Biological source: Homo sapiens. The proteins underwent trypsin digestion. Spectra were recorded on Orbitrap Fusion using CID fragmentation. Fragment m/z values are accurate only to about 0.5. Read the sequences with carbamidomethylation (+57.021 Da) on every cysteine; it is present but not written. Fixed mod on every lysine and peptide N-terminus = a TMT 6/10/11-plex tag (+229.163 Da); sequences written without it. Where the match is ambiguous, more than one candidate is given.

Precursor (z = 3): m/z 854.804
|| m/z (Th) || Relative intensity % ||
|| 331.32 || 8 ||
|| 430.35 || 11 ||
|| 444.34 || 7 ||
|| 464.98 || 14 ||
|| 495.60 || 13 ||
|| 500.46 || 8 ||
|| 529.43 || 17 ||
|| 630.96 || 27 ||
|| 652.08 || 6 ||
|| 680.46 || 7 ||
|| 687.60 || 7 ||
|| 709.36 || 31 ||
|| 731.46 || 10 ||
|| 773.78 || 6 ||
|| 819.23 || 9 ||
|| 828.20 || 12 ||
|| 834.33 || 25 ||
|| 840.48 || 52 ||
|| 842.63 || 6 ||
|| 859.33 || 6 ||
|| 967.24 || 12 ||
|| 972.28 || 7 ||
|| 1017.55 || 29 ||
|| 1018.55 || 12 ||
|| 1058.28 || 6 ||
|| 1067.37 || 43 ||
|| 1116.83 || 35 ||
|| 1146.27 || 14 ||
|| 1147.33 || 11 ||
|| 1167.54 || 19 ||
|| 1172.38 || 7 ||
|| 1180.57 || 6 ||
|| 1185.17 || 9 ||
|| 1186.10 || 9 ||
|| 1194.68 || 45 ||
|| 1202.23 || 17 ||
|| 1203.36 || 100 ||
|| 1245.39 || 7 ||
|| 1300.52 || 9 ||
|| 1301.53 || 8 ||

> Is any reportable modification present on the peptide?
Modifications to report: none.

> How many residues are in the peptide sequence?
The peptide is 22 residues long.

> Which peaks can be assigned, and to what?
b2 at 430.35 | y3 at 444.34 | y8 2+ at 495.60 | b3 at 529.43 | y11 2+ at 630.96 | b11 2+ at 652.08 | b12 2+ at 687.60 | y13 2+ at 709.36 | b5 at 731.46 | y14 2+ at 773.78 | b6-NH3 at 842.63 | b6 at 859.33 | y18 2+ at 967.24 | b8 or y19 2+ at 1017.55 | y20-H2O 2+ at 1058.28 | y20 2+ at 1067.37 | y21 2+ or b20 2+ at 1116.83 | b21-NH3 2+ or b21-H2O 2+ at 1186.10 | b21 2+ at 1194.68

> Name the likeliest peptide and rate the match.
TVVTTQSAEVGAAETTLTELRR (prob. 99%)